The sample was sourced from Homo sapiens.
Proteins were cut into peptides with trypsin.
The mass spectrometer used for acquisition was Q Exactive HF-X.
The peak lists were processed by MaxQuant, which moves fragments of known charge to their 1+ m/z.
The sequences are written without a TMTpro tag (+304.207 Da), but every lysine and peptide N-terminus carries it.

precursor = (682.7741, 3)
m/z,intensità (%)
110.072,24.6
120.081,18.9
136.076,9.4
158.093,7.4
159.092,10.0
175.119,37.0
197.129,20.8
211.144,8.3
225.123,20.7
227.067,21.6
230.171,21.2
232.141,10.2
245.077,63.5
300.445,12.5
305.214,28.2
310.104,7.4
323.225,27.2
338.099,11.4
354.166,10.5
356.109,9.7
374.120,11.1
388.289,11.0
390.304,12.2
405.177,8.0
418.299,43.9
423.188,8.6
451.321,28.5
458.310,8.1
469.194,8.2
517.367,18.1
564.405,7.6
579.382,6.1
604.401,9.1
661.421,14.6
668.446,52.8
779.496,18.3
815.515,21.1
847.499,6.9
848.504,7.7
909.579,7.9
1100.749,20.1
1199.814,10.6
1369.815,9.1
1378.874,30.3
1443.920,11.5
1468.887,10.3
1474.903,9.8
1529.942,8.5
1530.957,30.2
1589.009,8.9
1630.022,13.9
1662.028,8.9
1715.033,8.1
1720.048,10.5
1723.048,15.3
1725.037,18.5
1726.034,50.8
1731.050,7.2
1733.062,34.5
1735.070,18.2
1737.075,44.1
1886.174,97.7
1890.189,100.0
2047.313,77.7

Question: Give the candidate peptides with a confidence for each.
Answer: LVSGWVKPIIIGR
Assignment confidence: 99%

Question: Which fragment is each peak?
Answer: y1 = 175.119; y2 = 232.141; y4 = 458.310; y6 = 668.446; y7 = 1100.749; y8 = 1199.814; y11 = 1529.942; b1 = 418.299; b2 = 517.367; b3 = 604.401; b4 = 661.421; b5 = 847.499; b7 = 1378.874; b9 = 1589.009; y1-NH3 = 158.093; a1 = 390.304; internal WVKP = 815.515; Imm-W = 159.092; tag ion = 305.214

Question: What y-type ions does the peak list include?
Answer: y1, y2, y4, y6, y7, y8 and y11.